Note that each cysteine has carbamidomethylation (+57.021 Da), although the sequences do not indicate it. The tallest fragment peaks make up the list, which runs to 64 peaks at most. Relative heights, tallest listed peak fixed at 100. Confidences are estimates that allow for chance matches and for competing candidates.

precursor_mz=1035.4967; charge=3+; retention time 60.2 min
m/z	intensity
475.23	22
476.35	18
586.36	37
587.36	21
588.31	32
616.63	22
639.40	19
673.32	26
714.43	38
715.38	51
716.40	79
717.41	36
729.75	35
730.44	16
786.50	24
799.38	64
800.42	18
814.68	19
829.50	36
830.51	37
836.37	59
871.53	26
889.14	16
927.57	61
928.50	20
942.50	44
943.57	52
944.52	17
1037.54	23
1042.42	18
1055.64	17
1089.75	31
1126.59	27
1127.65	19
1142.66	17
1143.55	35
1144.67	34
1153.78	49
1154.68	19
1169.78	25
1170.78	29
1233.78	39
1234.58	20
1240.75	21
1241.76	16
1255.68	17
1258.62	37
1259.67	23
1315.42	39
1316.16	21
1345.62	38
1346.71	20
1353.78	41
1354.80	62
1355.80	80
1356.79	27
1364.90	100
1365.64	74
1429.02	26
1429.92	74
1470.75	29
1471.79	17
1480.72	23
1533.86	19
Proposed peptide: IHNNDEIPADIILLSTSDTDGACYVETK
Assignment confidence: 99%
Modifications: only the fixed ones; Theoretical neutral mass: 3103.4656 Da; Explained intensity: 38%; Backbone bonds with an ion: 12 of 27; Taxon: Saccharomyces cerevisiae
Fragment annotation:
475.23	22	?
476.35	18	?
586.36	37	?
587.36	21	?
588.31	32	?
616.63	22	?
639.40	19	y5
673.32	26	b12^2 or y12^2
714.43	38	?
715.38	51	?
716.40	79	?
717.41	36	?
729.75	35	?
730.44	16	?
786.50	24	b14^2
799.38	64	y6
800.42	18	y6 13C
814.68	19	?
829.50	36	?
830.51	37	?
836.37	59	b7
871.53	26	b16-H2O^2 or y16-H2O^2
889.14	16	?
927.57	61	y8
928.50	20	y8 13C
942.50	44	?
943.57	52	?
944.52	17	?
1037.54	23	?
1042.42	18	y9
1055.64	17	?
1089.75	31	b20^2
1126.59	27	?
1127.65	19	?
1142.66	17	?
1143.55	35	y10
1144.67	34	?
1153.78	49	b22^2
1154.68	19	?
1169.78	25	?
1170.78	29	?
1233.78	39	b23^2
1234.58	20	?
1240.75	21	?
1241.76	16	?
1255.68	17	?
1258.62	37	y11
1259.67	23	y11 13C
1315.42	39	b24^2
1316.16	21	?
1345.62	38	y12
1346.71	20	y12 13C
1353.78	41	?
1354.80	62	?
1355.80	80	?
1356.79	27	?
1364.90	100	b25^2
1365.64	74	?
1429.02	26	b26^2
1429.92	74	?
1470.75	29	b27-H2O^2
1471.79	17	?
1480.72	23	?
1533.86	19	y14

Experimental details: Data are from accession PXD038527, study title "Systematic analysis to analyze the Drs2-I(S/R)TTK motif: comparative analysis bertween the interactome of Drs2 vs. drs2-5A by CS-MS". Origin (species): Saccharomyces cerevisiae. The sample: material: cells; treatment: DSSO crosslinking 2.5 mM; extract: GFP-Trap pull-down. The protein sample was treated with trypsin for digestion. The fragmentation method was CID, and the measurements were made on LTQ Orbitrap Velos. Expect fragment mass errors of up to 0.5 m/z.